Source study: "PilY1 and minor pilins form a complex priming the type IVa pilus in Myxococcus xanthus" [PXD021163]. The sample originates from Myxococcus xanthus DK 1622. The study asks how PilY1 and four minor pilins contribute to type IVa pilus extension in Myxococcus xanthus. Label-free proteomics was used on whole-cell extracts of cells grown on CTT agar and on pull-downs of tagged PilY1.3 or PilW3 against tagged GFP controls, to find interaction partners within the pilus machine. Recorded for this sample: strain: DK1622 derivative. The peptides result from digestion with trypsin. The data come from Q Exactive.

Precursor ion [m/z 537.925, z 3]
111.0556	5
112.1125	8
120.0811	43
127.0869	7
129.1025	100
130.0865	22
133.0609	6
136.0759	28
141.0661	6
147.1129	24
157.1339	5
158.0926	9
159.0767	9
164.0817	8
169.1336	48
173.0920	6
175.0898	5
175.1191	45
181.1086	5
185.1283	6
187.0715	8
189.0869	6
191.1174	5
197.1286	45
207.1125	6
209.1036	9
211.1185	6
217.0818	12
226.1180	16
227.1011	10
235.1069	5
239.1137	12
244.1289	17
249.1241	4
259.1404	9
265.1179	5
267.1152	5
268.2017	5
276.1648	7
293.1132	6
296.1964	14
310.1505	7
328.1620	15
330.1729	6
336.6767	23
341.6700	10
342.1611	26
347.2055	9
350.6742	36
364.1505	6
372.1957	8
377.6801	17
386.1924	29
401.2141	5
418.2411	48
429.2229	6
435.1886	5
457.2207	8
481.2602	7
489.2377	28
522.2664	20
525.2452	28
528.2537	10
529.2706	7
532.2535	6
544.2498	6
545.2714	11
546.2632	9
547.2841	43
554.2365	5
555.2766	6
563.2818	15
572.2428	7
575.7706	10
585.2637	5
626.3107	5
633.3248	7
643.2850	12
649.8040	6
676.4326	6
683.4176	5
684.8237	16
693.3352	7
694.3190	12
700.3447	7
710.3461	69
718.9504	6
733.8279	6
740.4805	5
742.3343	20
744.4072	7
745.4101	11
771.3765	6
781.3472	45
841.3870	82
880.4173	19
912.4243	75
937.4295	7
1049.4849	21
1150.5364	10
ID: KN(deam)AFTHAMYEAATR
Confidence: almost certain, 99%
Could also be: none close
Elemental formula: C70H106N20O22S
Calculated mass: 1610.7511 Da
Explained intensity: 57%
Backbone bonds with an ion: 12 of 13
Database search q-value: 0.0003
Protein: Enoyl-CoA hydratase/isomerase family protein (MXAN_7157, Q1CWF3)
Protein positions: 24-37
Organism: Myxococcus xanthus
Neutral mass: 1610.753 Da
Ions assigned: immonium F = 120.08; immonium Y = 136.08; y1-NH3 = 158.09; N(deam)A-CO internal = 159.08; AT internal = 173.09; y1 = 175.12; HA-CO internal = 181.11; N(deam)A internal = 187.07; HA internal = 209.10; TH-CO internal = 211.12; b2-H2O = 226.12; b2-NH3 = 227.10; TH internal = 239.11; b2 = 244.13; FT internal = 249.12; y2-NH3 = 259.14; YE-CO internal = 265.12; y2 = 276.16; YE internal = 293.11; THA internal = 310.15; b6-H2O^2 = 341.67; b6-NH3^2 = 342.16; y3 = 347.21; b6^2 = 350.67; YEA internal = 364.15; b7-NH3^2 = 377.68; b7^2 = 386.19; y4-NH3 = 401.21; y4 = 418.24; N(deam)AFT internal = 435.19; AFTH internal = 457.22; y9^2 = 525.25; y5-H2O = 529.27; p-NH3^3 = 532.25; b5-H2O = 545.27; y5 = 547.28; b5 = 563.28; y10^2 = 575.77; y12^2 = 684.82; b6 = 700.34; y6 = 710.35; y13-NH3^2 = 733.83; y13^2 = 742.33; b7 = 771.38; y7 = 841.39; y8 = 912.42; y9 = 1049.48; y10 = 1150.54